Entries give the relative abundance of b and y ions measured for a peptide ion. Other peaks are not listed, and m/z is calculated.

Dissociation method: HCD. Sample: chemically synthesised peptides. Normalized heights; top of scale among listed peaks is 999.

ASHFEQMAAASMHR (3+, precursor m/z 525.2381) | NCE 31
#1 156.593;10 y2 2+
#2 159.076;29 b2
#3 175.119;210 y1
#4 222.113;24 y3 2+
#5 265.629;122 y4 2+
#6 286.627;25 b5 2+
#7 296.135;77 b3
#8 301.147;215 y5 2+
#9 312.178;98 y2
#10 336.666;182 y6 2+
#11 350.656;140 b6 2+
#12 372.185;79 y7 2+
#13 416.176;167 b7 2+
#14 437.705;69 y8 2+
#15 443.218;217 y3
#16 451.695;191 b8 2+
#17 487.213;66 b9 2+
#18 530.250;632 y4
#19 566.248;33 b11 2+
#20 566.255;33 y10 2+
#21 572.246;127 b5
#22 601.287;759 y5
#23 639.790;54 y11 2+
#24 672.325;999 y6
#25 700.298;530 b13 2+
#26 700.305;530 b6
#27 708.319;34 y12 2+
#28 743.362;399 y7
#29 831.345;305 b7
#30 874.402;76 y8
#31 902.383;185 b8
#32 973.420;79 b9
#33 1044.457;17 b10

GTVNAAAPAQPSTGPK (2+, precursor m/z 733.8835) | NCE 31
#1 147.113;13 y1
#2 159.076;24 b2
#3 244.166;14 y2
#4 258.145;15 b3
#5 301.187;27 y3
#6 372.188;29 b4
#7 402.235;28 y4
#8 441.738;51 y9 2+
#9 443.225;60 b5
#10 477.256;21 y10 2+
#11 514.262;52 b6
#12 585.299;75 b7
#13 586.320;279 y6
#14 714.378;19 y7
#15 785.415;22 y8
#16 882.468;999 y9
#17 953.505;376 y10
#18 1024.542;277 y11
#19 1095.579;66 y12
#20 1209.622;39 y13

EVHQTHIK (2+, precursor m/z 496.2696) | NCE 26
#1 147.113;171 y1
#2 260.197;123 y2
#3 382.214;999 y6 2+
#4 431.748;175 y7 2+
#5 626.362;133 y5
#6 732.342;143 b6

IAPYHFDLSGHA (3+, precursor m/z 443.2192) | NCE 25
#1 185.128;218 b2
#2 227.114;49 y2
#3 371.167;56 y4
#4 442.206;261 y8 2+
#5 523.738;134 y9 2+
#6 572.265;999 y10 2+
#7 599.278;66 y6
#8 607.783;392 y11 2+
#9 746.347;107 y7
#10 883.406;88 y8

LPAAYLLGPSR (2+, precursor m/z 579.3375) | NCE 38
#1 175.119;460 y1
#2 211.144;429 b2
#3 282.181;253 b3
#4 353.218;58 b4
#5 359.204;130 y3
#6 416.225;741 y4
#7 516.282;217 b5
#8 522.795;229 y10 2+
#9 529.309;711 y5
#10 629.366;70 b6
#11 642.393;634 y6
#12 805.457;672 y7
#13 876.494;878 y8
#14 947.531;999 y9
#15 1044.584;277 y10

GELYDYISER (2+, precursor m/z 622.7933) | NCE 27
#1 175.119;67 y1
#2 187.071;454 b2
#3 300.155;435 b3
#4 304.162;91 y2
#5 391.194;309 y3
#6 463.219;40 b4
#7 473.219;39 y7 2+
#8 504.278;222 y4
#9 529.761;98 y8 2+
#10 578.246;38 b5
#11 667.341;390 y5
#12 741.309;35 b6
#13 782.368;895 y6
#14 854.393;18 b7
#15 941.425;9 b8
#16 945.431;999 y7
#17 1058.515;290 y8

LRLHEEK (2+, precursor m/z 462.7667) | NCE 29
#1 147.113;639 y1
#2 260.671;83 b4 2+
#3 270.192;169 b2
#4 276.155;532 y2
#5 325.193;439 b5 2+
#6 389.714;636 b6 2+
#7 405.198;161 y3
#8 406.225;47 y6 2+
#9 520.335;538 b4
#10 649.378;999 b5
#11 655.341;85 y5
#12 778.421;783 b6

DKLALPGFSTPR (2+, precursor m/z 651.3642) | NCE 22
#1 175.119;16 y1
#2 244.129;177 b2
#3 272.172;203 y2
#4 357.213;149 b3
#5 373.219;12 y3
#6 381.201;12 y7 2+
#7 428.250;201 b4
#8 437.743;8 y8 2+
#9 460.251;19 y4
#10 529.803;15 y10 2+
#11 541.334;736 b5
#12 593.851;120 y11 2+
#13 607.320;6 y5
#14 638.387;17 b6
#15 664.341;34 y6
#16 761.394;999 y7
#17 842.477;11 b8
#18 874.478;160 y8
#19 945.515;205 y9
#20 1058.599;150 y10

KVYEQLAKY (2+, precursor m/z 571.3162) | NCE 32
#1 182.081;432 y1
#2 228.171;187 b2
#3 310.176;958 y2
#4 324.671;45 b5 2+
#5 381.213;303 y3
#6 391.234;122 b3
#7 480.779;25 b8 2+
#8 494.297;163 y4
#9 520.277;112 b4
#10 622.356;141 y5
#11 648.335;323 b5
#12 751.398;339 y6
#13 761.419;430 b6
#14 832.456;785 b7
#15 914.462;999 y7
#16 960.551;64 b8
#17 1013.530;387 y8

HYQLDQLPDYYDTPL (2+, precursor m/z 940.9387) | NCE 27
#1 229.155;999 y2
#2 301.130;33 b2
#3 330.202;88 y3
#4 429.188;21 b3
#5 542.272;29 b4
#6 637.296;13 b10 2+
#7 657.299;73 b5
#8 785.358;136 b6
#9 826.865;40 b13 2+
#10 898.442;544 b7
#11 983.436;67 y8
#12 995.495;13 b8
#13 1096.520;15 y9
#14 1110.521;102 b9
#15 1273.585;142 b10
#16 1436.648;91 b11
#17 1551.675;85 b12
#18 1652.723;280 b13

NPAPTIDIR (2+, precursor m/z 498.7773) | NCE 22
#1 175.119;6 y1
#2 212.103;467 b2
#3 283.140;347 b3
#4 288.203;309 y2
#5 309.184;4 y5 2+
#6 357.711;100 y6 2+
#7 380.193;3 b4
#8 393.229;166 y7 2+
#9 403.230;31 y3
#10 441.756;198 y8 2+
#11 516.314;13 y4
#12 594.325;3 b6
#13 617.362;31 y5
#14 709.352;148 b7
#15 714.414;999 y6
#16 785.452;110 y7
#17 882.504;5 y8

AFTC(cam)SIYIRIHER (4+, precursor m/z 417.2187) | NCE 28
#1 175.119;140 y1
#2 219.113;113 b2
#3 304.162;27 y2
#4 320.160;24 b3
#5 329.523;51 y7 3+
#6 355.706;40 y5 2+
#7 367.217;9 y8 3+
#8 396.228;11 y9 3+
#9 412.248;227 y6 2+
#10 441.220;18 y3
#11 449.571;72 y10 3+
#12 480.191;10 b4
#13 483.254;50 y11 3+
#14 493.780;988 y7 2+
#15 532.277;6 y12 3+
#16 550.322;233 y8 2+
#17 554.305;44 y4
#18 567.223;8 b5
#19 593.838;999 y9 2+
#20 673.854;402 y10 2+
#21 724.377;86 y11 2+